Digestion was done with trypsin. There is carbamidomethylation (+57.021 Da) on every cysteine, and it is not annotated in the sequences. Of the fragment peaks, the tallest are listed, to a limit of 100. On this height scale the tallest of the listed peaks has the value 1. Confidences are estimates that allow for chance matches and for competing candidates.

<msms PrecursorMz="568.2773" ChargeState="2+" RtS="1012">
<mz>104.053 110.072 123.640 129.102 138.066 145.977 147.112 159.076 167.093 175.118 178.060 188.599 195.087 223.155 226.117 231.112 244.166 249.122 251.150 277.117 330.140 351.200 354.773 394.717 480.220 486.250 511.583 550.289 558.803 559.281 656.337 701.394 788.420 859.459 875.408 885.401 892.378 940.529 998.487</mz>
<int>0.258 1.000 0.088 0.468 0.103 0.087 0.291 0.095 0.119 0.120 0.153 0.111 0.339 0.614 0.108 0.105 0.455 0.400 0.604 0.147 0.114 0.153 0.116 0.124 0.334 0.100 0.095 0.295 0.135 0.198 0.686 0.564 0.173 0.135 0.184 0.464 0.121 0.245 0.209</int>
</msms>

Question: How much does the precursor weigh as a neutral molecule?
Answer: 1134.540 Da, found by subtracting 1.00728 from the m/z and multiplying the difference by 2.

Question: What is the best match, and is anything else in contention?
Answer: HLNDPNSNPK (confidence 99%)

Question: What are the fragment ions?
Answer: y1 at 147.112, y2 at 244.166, y5 at 559.281, y6 at 656.337, y8 at 885.401, y9 at 998.487, b2 at 251.150, b4 at 480.220, b8 at 892.378, y1-H2O at 129.102, a2 at 223.155, Imm-H at 110.072

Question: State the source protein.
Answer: Semaphorin-6D (Sema6d, Q76KF0), residues 885 to 894.

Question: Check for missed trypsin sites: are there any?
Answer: Zero missed sites.